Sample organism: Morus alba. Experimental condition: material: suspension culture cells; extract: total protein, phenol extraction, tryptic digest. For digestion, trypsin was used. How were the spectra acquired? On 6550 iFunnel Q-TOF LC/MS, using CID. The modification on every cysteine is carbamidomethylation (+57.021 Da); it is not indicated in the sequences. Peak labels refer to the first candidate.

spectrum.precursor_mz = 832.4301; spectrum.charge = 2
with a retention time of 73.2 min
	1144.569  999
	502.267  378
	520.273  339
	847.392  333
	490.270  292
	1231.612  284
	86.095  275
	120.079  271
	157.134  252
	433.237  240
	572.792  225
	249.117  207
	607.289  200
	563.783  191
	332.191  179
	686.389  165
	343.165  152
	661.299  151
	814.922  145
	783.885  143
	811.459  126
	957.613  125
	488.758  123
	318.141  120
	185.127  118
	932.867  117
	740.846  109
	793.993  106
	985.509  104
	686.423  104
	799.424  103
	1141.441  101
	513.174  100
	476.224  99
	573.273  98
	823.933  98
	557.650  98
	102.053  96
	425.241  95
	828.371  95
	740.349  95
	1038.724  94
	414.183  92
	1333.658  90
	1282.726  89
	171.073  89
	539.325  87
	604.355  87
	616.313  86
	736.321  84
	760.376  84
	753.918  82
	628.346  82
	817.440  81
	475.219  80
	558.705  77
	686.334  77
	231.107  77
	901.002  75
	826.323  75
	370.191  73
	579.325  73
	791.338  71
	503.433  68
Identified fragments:
- 475.219: y4
- 661.299: y5 +W
- 760.376: y6 +V
- 847.392: y7 +S
- 1144.569: y10 +PSI
- 572.792: y10^2+
- 1231.612: y11 +S
- 616.313: y11^2+
- 740.349: y13^2+ +FT
- 185.127: b2 +AL
- 332.191: b3 +F
- 433.237: b4 +T
- 520.273: b5 +S
- 817.440: b8 +PSI
- 343.165: y3-NH3
- 563.783: y10-H2O^2+
- 607.289: y11-H2O^2+
- 502.267: b5-H2O
- 686.334: b7-H2O
- 799.424: b8-H2O
- 985.509: b10-H2O
- 157.134: a2
- 86.095: imm. L/I
- 120.079: imm. F
- 740.846: y13^2+ iso1
Candidates, best first:
1. ALFTSPSISVWDQGR - 99%
Precursor error: +5.5 ppm
Explained intensity: 57%
Backbone bonds with an ion: 8 of 14
Protein match: glucan endo-1,3-beta-D-glucosidase (V5XWU1)
Peptide ends: one end was not made by the enzyme
Order not fixed by the main ion series: A1-L2, P6-I8, D12-R15